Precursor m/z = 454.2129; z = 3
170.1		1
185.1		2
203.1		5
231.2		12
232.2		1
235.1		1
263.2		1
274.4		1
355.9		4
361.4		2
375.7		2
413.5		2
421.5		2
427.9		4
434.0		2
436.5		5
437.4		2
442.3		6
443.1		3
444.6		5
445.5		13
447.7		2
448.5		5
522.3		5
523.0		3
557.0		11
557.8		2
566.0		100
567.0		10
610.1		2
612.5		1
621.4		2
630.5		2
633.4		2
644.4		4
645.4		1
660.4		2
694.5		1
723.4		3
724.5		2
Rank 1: TESFADLNHNGR
Match probability: 0.99
PTMs: none; Elemental formula: C56H85N19O21; Calculated monoisotopic mass: 1359.6167 Da; Error: +0.1 ppm; Matched intensity: 59%; Bond coverage: 4 of 11; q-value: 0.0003
Identified fragments:
170.1		1 = ?
185.1		2 = ?
203.1		5 = a2
231.2		12 = b2
232.2		1 = ?
235.1		1 = ?
263.2		1 = ?
274.4		1 = ?
355.9		4 = y6++
361.4		2 = ?
375.7		2 = ?
413.5		2 = ?
421.5		2 = ?
427.9		4 = ?
434.0		2 = ?
436.5		5 = ?
437.4		2 = ?
442.3		6 = ?
443.1		3 = ?
444.6		5 = ?
445.5		13 = ?
447.7		2 = ?
448.5		5 = ?
522.3		5 = y9++
523.0		3 = ?
557.0		11 = y10-H2O++ or b10-NH3++
557.8		2 = ?
566.0		100 = y10++
567.0		10 = ?
610.1		2 = ?
612.5		1 = ?
621.4		2 = ?
630.5		2 = y11++
633.4		2 = ?
644.4		4 = ?
645.4		1 = ?
660.4		2 = ?
694.5		1 = ?
723.4		3 = ?
724.5		2 = ?

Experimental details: Organisms in this study: Bathymodiolus thermophilus and Bathymodiolus azoricus. The sample: material: gill tissue. The proteins were cleaved with trypsin. Fragment tolerance: 0.5 m/z.